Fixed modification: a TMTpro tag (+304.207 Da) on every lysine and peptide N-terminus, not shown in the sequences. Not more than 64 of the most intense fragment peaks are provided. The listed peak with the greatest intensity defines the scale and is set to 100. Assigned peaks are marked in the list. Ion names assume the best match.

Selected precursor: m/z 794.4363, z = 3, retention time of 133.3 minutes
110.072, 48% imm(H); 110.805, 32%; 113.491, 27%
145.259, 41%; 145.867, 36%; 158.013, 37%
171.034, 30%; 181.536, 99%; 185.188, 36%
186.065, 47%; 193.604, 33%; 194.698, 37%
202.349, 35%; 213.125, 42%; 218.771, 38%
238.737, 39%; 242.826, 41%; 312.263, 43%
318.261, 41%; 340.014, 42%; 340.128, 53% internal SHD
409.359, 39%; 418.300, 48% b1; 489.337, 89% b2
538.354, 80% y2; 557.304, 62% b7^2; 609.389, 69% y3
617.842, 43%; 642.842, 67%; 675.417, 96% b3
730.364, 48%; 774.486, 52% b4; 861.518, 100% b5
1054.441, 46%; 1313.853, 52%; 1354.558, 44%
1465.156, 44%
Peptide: LAWVSHDSTVSVADASK (confidence 99%)
PTMs: only the fixed ones
Formula: C93[13C]14H171N23[15N]4O33
Precursor mass error: -0.5 ppm
Intensity explained: 37%
Taxon: Mus musculus
Neutral mass: 2380.287 Da
Order not fixed by the main ion series: H6-D7, S8-D14, S16-K17

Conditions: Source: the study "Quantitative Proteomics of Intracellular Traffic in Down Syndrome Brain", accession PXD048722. organism=Mus musculus. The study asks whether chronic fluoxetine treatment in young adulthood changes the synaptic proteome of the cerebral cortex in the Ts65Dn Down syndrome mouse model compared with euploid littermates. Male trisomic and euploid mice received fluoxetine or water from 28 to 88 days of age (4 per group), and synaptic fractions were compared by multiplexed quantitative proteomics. Cortex synaptic (Triton-insoluble) fraction; urea/thiourea extraction, barocycler trypsin digestion, TMTpro 16plex labelling, high-pH reversed-phase fractionation with concatenation; nanoLC C18 on Orbitrap Eclipse with FAIMS (CV -45/-60/-75), HCD MS2. Experimental condition: strain: Ts65Dn x B6C3F1 offspring; material: cerebral cortex synaptic fraction; extract: Triton-insoluble synaptic fraction. Digested with trypsin.